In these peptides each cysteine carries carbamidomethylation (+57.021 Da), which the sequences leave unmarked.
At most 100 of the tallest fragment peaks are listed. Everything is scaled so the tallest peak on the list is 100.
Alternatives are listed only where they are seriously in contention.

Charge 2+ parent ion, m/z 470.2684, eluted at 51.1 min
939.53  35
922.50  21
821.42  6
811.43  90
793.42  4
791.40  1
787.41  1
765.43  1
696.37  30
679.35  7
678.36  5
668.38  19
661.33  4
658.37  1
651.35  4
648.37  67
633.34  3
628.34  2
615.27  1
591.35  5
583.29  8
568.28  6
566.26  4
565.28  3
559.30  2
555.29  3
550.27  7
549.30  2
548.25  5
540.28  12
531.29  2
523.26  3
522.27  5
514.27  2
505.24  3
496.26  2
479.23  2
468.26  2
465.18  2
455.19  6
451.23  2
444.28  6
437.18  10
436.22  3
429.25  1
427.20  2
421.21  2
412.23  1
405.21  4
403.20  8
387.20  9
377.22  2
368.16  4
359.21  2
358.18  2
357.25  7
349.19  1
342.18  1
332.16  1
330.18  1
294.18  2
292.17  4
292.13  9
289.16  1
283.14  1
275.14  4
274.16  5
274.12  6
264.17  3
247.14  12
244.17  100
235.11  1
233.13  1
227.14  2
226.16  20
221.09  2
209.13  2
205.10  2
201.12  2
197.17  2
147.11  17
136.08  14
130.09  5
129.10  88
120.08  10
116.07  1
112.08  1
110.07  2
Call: KYGFSLPK, firm
Modified residues: none
Precursor mass error: -0.3 ppm
Observed mass: 938.522 Da
Residues the ladder does not order: none
Peak assignments: y1 147.11; y2 244.17; y3 357.25; y4 444.28; y5 591.35; y6 648.37; y7 811.43; b2 292.17; b3 349.19; b4 496.26; b5 583.29; b6 696.37; b7 793.42; y1-H2O 129.10; y1-NH3 130.09; y2-H2O 226.16; y2-NH3 227.14; b2-H2O 274.16; b2-NH3 275.14; b3-NH3 332.16; b4-NH3 479.23; b5-H2O 565.28; b5-NH3 566.26; b5-H2O(2+) 283.14; b6-H2O 678.36; b6-NH3 679.35; a2 264.17; a4 468.26; a5 555.29; a6 668.38; a7 765.43; precursor 939.53; internal SL 201.12; internal GF 205.10; internal YG 221.09; internal FS 235.11; internal GFS-H2O 274.12; internal GFS 292.13; internal YGF 368.16; internal GFSL 405.21; internal YGFS 455.19; imm(F) 120.08; imm(Y) 136.08
Further peaks fit a co-eluting peptide: M[+15.9949]LSGGGVEVFGHAK, charge 3, m/z 468.90; its peaks: y4 412.23; y5 559.30; y6 658.37; y7 787.41

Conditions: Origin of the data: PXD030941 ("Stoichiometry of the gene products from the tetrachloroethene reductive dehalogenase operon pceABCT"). The digestion used trypsin. Acquisition was done on Orbitrap Exploris 480.